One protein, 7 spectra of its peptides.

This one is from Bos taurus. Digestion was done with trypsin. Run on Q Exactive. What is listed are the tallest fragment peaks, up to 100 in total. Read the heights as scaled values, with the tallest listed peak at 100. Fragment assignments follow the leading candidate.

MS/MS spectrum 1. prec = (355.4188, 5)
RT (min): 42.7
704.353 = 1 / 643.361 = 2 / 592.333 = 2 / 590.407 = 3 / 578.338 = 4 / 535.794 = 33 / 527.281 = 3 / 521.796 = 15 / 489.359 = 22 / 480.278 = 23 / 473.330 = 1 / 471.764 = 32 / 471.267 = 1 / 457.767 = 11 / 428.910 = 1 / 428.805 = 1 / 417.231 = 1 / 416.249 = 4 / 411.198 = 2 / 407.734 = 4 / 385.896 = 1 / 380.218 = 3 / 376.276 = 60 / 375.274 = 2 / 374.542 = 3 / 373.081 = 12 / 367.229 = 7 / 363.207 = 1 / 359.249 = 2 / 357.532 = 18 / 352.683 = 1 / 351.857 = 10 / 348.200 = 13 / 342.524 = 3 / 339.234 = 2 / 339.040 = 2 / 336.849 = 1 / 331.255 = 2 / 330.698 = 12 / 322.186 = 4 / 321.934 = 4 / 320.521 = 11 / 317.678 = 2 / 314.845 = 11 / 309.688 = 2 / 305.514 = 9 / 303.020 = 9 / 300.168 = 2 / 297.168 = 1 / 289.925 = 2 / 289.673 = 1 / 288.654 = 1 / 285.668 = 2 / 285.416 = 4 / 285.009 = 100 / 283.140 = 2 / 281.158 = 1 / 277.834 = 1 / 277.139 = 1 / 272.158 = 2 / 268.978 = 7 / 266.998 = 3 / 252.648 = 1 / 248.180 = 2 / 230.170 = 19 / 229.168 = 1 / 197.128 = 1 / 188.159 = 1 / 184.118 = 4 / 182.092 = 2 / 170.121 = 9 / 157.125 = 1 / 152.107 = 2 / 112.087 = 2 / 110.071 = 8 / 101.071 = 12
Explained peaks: imm(Q) = 101.071, imm(H) = 110.071, imm(R-NH3) = 112.087, b1++ = 184.118, tag ion = 230.170, b2++ = 252.648, b5+++ = 272.158, int. PGQ = 283.140, b6+++ = 314.845, b3-NH3++ = 322.186, b3++ = 330.698, a1 = 339.234, b7+++ = 357.532, y1-NH3 = 359.249, b1 = 367.229, y1 = 376.276, b5++ = 407.734, int. PGQQ = 411.198, b9+++ = 428.910, b6++ = 471.764, y2 = 489.359, b7-NH3++ = 527.281, b7++ = 535.794, y3 = 590.407, b8++ = 592.333, b3-NH3 = 643.361
Interpretation: [TMT6plex]-HHRPGQQITLK[TMT6plex] (99%)

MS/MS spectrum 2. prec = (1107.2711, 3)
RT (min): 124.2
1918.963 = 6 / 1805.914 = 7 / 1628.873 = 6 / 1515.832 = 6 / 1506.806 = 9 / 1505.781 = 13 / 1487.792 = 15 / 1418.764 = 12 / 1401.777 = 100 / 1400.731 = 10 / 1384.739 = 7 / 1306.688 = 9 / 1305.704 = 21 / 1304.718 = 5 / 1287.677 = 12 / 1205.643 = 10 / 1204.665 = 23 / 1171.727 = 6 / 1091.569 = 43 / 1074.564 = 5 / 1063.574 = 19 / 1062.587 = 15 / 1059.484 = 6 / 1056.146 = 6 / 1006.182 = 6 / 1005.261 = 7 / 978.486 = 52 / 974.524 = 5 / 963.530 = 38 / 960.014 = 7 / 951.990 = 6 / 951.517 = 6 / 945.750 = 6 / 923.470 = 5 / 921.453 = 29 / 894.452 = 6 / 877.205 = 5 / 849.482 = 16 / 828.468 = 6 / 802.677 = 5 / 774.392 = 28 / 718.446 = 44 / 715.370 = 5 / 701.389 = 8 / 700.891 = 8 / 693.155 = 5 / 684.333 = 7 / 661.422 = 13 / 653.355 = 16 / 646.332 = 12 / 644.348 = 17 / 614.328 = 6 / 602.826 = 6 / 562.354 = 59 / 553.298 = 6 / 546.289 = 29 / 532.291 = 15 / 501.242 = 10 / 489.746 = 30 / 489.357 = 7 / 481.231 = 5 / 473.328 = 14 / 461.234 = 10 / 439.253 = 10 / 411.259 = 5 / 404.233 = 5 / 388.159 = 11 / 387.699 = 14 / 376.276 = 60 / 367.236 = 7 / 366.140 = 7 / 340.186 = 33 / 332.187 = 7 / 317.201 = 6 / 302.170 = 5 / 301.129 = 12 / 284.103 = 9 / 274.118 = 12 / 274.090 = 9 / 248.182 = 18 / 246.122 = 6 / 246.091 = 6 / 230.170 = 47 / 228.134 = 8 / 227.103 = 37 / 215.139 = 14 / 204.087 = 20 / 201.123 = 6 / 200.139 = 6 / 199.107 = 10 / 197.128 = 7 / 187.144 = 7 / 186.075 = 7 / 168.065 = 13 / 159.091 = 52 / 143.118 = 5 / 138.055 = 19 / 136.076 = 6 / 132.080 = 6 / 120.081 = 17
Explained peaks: imm(F) = 120.081, imm(W) = 159.091, int. LT-CO = 187.144, int. LT-H2O = 197.128, int. PE-CO = 199.107, int. NI-CO = 200.139, int. LS = 201.123, int. LT = 215.139, int. PE = 227.103, int. NI = 228.134, tag ion = 230.170, int. NM = 246.091, int. SW-CO = 246.122, int. SW = 274.118, int. WN = 301.129, int. TLS = 302.170, b1 = 317.201, int. IPE = 340.186, y1 = 376.276, int. SWN = 388.159, b2 = 404.233, int. PELV = 439.253, int. LSWN = 501.242, b3 = 532.291, int. PELVN = 553.298, y2 = 562.354, y9-NH3++ = 644.348, b4 = 646.332, y3 = 661.422, int. PELVNM = 684.333, y10++ = 701.389, y4 = 718.446, b5 = 774.392, y5 = 849.482, b6 = 921.453, y14++ = 951.517, y6 = 963.530, b7 = 978.486, y7 = 1062.587, a8 = 1063.574, b8 = 1091.569, b9 = 1204.665, b10-H2O = 1287.677, y9 = 1304.718, b10 = 1305.704, y10-NH3 = 1384.739, y10 = 1401.777, b11 = 1418.764, b12-H2O = 1487.792, y12 = 1628.873, b14 = 1805.914
Interpretation: [TMT6plex]-SSQNQFGILTLSWNIPELVNMGVWK[TMT6plex] (99%)

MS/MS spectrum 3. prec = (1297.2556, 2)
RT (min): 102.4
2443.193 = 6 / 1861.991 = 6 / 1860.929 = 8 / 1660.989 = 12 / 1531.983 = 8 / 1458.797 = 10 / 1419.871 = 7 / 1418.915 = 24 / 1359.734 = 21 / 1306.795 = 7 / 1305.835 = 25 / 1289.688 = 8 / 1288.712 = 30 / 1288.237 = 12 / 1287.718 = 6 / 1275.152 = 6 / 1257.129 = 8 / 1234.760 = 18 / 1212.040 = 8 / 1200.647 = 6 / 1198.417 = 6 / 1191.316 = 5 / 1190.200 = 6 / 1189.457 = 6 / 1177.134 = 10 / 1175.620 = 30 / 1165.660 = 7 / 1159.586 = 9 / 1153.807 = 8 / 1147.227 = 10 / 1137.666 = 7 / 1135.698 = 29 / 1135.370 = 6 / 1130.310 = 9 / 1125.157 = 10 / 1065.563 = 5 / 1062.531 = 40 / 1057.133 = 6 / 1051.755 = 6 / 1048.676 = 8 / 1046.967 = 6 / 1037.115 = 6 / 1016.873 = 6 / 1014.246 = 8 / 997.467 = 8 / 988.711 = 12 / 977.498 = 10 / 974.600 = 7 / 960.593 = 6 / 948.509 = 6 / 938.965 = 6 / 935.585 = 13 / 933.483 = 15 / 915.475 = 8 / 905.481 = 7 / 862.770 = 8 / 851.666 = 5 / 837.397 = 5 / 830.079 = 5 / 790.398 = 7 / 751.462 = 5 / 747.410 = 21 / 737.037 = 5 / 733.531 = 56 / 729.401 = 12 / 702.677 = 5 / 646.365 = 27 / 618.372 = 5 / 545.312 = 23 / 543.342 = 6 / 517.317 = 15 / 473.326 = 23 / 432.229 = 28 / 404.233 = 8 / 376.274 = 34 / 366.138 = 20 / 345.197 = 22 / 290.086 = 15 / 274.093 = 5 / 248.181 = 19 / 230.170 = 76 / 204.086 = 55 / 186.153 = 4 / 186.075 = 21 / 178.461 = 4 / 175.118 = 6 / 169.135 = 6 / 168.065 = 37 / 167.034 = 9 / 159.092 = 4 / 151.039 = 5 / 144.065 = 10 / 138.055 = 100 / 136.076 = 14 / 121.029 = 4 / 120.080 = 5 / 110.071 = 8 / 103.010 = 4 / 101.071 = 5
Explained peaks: imm(W) = 159.092, tag ion = 230.170, b1 = 345.197, y1 = 376.274, a2 = 404.233, b2 = 432.229, a3 = 517.317, b3 = 545.312, b4 = 646.365, b5-H2O = 729.401, y2 = 733.531, b5 = 747.410, b6-H2O = 915.475, b6 = 933.483, y4 = 935.585, y5 = 1048.676, b7 = 1062.531, y16++ = 1125.157, y6 = 1135.698, b8 = 1175.620, y7 = 1234.760, parent-H2O++ = 1288.237, b9 = 1288.712, y8 = 1305.835, b10 = 1359.734, y9 = 1418.915, b11 = 1458.797, y10 = 1531.983
Interpretation: [TMT6plex]-DSITTWEILAVSLSDK[TMT6plex]K[TMT6plex] (99%)

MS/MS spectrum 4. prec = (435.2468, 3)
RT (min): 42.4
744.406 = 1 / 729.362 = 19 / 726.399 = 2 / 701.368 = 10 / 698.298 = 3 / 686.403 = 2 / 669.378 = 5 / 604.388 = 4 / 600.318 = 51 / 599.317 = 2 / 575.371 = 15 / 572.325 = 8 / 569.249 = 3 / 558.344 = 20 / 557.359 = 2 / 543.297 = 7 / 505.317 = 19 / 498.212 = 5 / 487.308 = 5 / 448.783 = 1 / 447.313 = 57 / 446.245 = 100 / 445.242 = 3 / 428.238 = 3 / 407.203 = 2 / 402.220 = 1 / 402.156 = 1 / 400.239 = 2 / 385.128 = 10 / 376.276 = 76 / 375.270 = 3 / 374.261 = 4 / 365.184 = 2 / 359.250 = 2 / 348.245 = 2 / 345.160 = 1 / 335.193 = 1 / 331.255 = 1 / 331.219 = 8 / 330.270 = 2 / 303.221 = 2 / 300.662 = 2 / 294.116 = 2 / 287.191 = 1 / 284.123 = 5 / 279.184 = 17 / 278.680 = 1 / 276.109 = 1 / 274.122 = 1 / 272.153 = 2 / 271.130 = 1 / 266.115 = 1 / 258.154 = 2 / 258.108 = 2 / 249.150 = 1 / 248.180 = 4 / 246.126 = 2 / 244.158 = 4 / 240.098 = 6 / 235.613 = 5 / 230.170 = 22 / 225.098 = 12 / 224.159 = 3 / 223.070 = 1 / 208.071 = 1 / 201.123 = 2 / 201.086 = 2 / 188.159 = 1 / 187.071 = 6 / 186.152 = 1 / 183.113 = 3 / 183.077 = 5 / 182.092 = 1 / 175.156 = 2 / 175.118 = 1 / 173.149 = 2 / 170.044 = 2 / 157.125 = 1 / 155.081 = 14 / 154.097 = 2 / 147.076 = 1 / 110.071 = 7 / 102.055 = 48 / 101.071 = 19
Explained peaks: imm(Q) = 101.071, imm(E) = 102.055, int. PG = 155.081, int. GE = 187.071, y2++ = 224.159, tag ion = 230.170, int. EQ-H2O = 240.098, int. EQ = 258.108, int. PGE-H2O = 266.115, int. PGE = 284.123, a1 = 303.221, b1 = 331.219, y1-NH3 = 359.250, y1 = 376.276, b2-H2O = 428.238, b2 = 446.245, y2 = 447.313, b3 = 543.297, y3-H2O = 557.359, y3-NH3 = 558.344, a4 = 572.325, y3 = 575.371, b4 = 600.318, y4-H2O = 686.403, a5 = 701.368, b5 = 729.362, y5-NH3 = 744.406
Interpretation: [TMT6plex]-TDPGEQAK[TMT6plex] (99%)

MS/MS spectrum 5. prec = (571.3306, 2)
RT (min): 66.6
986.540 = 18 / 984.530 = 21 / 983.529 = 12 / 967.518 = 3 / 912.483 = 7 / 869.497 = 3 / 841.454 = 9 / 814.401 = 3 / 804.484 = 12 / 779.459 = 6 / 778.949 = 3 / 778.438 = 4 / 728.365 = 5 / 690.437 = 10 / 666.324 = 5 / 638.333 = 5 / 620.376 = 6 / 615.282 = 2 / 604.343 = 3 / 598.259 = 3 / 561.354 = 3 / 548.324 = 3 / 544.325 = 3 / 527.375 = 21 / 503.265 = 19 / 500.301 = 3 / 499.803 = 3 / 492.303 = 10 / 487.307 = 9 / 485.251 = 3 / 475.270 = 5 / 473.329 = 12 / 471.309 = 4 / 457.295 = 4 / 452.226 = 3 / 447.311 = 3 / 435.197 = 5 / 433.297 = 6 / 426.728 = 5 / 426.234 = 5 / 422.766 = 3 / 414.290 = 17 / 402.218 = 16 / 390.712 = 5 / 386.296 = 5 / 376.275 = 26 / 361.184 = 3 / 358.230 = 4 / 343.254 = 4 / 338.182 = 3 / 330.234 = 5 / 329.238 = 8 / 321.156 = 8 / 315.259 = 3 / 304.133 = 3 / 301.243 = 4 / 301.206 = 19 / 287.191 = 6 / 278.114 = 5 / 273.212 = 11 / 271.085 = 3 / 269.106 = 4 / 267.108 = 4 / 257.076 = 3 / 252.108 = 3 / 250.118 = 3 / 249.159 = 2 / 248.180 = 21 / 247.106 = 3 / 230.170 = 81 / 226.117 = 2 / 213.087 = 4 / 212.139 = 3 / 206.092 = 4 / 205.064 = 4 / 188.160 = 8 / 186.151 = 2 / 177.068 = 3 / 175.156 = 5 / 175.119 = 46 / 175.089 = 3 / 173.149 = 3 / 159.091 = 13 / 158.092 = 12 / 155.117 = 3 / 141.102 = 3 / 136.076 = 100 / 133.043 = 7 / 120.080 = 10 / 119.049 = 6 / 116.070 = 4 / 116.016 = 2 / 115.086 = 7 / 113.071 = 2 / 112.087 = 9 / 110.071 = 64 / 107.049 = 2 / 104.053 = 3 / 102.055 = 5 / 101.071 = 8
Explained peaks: imm(R-NH3) = 112.087, imm(Y) = 136.076, y1-NH3 = 158.092, y1 = 175.119, tag ion = 230.170, a1 = 273.212, b1 = 301.206, y2-NH3 = 321.156, y2 = 338.182, a2 = 386.296, b2 = 414.290, y3-NH3 = 435.197, y3 = 452.226, b3 = 527.375, y4-NH3 = 598.259, y4 = 615.282, b4 = 690.437, y5 = 728.365, b5 = 804.484, y6 = 841.454
Interpretation: [TMT6plex]-AILYNYR (99%)

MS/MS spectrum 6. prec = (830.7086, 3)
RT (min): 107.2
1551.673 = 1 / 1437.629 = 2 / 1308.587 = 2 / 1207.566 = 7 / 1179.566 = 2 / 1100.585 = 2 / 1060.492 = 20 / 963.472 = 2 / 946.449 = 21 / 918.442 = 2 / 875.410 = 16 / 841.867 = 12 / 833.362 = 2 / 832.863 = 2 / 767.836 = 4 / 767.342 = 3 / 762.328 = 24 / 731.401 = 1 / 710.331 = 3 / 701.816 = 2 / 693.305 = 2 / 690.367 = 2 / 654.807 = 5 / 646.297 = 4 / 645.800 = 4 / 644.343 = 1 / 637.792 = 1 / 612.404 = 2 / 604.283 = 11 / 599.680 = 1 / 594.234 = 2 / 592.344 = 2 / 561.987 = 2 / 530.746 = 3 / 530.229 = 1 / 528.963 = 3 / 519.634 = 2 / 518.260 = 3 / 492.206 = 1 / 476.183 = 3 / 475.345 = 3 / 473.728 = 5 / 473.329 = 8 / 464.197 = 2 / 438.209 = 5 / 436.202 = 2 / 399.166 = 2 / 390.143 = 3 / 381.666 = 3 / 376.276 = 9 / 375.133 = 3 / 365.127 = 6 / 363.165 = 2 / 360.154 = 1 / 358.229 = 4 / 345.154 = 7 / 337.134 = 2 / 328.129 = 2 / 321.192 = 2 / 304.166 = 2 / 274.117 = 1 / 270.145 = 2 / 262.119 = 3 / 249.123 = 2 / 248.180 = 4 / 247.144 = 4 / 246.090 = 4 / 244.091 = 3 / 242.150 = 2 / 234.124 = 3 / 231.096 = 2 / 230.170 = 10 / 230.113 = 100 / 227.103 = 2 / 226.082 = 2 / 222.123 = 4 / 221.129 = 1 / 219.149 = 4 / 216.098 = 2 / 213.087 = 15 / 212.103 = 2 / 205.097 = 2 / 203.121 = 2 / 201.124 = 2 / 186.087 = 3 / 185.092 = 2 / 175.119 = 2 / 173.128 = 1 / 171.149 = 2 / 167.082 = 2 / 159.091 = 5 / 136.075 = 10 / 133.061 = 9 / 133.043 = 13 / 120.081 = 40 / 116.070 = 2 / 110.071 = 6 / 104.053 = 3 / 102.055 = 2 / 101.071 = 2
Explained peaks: imm(Q) = 101.071, imm(E) = 102.055, imm(M) = 104.053, imm(F) = 120.081, imm(C(cam)) = 133.043, y1 = 133.061, int. AN = 186.087, int. FG = 205.097, y2-H2O = 212.103, y2-NH3 = 213.087, int. EN-CO = 216.098, int. VF-CO = 219.149, int. FT-CO = 221.129, int. EN-H2O = 226.082, y2 = 230.113, tag ion = 230.170, int. TE = 231.096, int. NF-CO = 234.124, int. EN = 244.091, int. VF = 247.144, int. FT = 249.123, int. NF = 262.119, int. VFG = 304.166, int. NFT-H2O = 345.154, b1 = 358.229, int. NFT = 363.165, int. FGC[Carbamidomethyl] = 365.127, y3 = 390.143, int. VFGC[Carbamidomethyl] = 464.197, int. NFTE = 492.206, b2 = 518.260, y5 = 594.234, y6 = 693.305, b4 = 762.328, b5 = 875.410, b6 = 946.449, b7 = 1060.492, a8 = 1179.566, b8 = 1207.566, b11 = 1551.673
Interpretation: [TMT6plex]-QC[Carbamidomethyl]EDLANFTENM[Oxidation]VVFGC[Carbamidomethyl]PN (90%)

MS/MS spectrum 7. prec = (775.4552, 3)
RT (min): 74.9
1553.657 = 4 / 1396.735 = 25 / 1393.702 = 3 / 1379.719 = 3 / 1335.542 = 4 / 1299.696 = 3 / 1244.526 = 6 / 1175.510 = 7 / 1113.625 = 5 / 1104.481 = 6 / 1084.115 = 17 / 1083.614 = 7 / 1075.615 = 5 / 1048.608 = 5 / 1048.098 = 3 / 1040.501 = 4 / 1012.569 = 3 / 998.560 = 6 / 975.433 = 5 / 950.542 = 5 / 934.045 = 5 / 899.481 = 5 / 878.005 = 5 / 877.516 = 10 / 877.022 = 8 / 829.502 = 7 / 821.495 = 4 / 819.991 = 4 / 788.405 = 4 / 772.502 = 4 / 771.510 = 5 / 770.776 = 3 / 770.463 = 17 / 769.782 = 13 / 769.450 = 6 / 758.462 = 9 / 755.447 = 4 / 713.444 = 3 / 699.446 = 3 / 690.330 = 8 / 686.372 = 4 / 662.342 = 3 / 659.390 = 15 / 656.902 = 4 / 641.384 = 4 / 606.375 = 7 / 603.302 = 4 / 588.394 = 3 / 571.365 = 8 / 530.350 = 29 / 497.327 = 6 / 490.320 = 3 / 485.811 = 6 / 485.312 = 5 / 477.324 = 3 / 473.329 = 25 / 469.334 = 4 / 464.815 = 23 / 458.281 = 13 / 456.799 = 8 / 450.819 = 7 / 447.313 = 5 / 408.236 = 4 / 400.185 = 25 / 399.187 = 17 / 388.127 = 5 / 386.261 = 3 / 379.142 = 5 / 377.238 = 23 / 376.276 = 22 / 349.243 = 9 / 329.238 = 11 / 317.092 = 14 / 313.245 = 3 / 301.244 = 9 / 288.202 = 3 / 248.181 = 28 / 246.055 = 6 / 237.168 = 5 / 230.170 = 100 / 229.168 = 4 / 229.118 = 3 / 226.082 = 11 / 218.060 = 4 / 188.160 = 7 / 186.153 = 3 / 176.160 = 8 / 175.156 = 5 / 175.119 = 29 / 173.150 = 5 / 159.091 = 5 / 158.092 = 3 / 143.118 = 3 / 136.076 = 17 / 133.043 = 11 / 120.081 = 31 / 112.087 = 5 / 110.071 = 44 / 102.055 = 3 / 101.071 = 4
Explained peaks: imm(E) = 102.055, imm(H) = 110.071, imm(R-NH3) = 112.087, imm(F) = 120.081, y1-NH3 = 158.092, y1 = 175.119, tag ion = 230.170, y2 = 288.202, a1 = 301.244, b1 = 329.238, y3-NH3 = 408.236, b2 = 458.281, b4++ = 464.815, b3 = 571.365, b7++ = 606.375, int. K[TMT6plex]PGE = 641.384, b8++ = 656.902, y5 = 686.372, b9++ = 713.444, parent-H2O+++ = 769.450, parent-NH3+++ = 769.782, b10++ = 770.463, b11++ = 819.991, b12++ = 877.022, y13++ = 877.516, y7 = 899.481, y14++ = 934.045, b13++ = 950.542, y15++ = 998.560, y8 = 1012.569, b15++ = 1075.615, y9 = 1113.625, y11 = 1299.696, y12-NH3 = 1379.719, y12 = 1396.735
Interpretation: [TMT6plex]-VELK[TMT6plex]PGETLNVNFHLR (99%)

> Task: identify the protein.
Complement C3 (C3, Q2UVX4).